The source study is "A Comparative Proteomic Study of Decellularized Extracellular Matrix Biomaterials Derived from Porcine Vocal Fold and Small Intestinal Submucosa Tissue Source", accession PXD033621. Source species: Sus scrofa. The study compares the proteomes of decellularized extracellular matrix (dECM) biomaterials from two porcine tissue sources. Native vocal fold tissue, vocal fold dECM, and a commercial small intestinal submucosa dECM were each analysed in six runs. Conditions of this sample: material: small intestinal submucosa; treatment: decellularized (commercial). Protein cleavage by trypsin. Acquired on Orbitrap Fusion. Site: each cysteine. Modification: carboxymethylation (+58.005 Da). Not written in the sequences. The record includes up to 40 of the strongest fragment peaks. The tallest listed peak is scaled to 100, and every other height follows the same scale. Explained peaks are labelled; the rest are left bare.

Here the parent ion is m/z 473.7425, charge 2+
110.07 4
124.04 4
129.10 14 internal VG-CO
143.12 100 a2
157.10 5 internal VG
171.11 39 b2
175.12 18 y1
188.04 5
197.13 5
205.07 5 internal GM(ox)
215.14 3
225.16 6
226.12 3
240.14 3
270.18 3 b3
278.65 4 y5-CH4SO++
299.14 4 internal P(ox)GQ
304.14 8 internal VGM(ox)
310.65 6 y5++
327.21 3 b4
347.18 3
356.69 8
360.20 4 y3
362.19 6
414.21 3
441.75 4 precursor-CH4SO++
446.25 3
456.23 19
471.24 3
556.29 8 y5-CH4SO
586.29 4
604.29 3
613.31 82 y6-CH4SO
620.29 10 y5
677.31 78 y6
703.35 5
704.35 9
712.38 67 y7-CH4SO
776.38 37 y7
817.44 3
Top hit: GIVGM(ox)P(ox)GQR
Match confidence: 90%
PTMs: oxidation on M5 and oxidation on P6
Monoisotopic mass: 945.4702 Da
Mass error: +0.3 ppm
Bonds covered: 5 of 8
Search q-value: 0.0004
Measured neutral mass: 945.470 Da
Order taken from the database: G1-I2, M5-P6, G7-Q8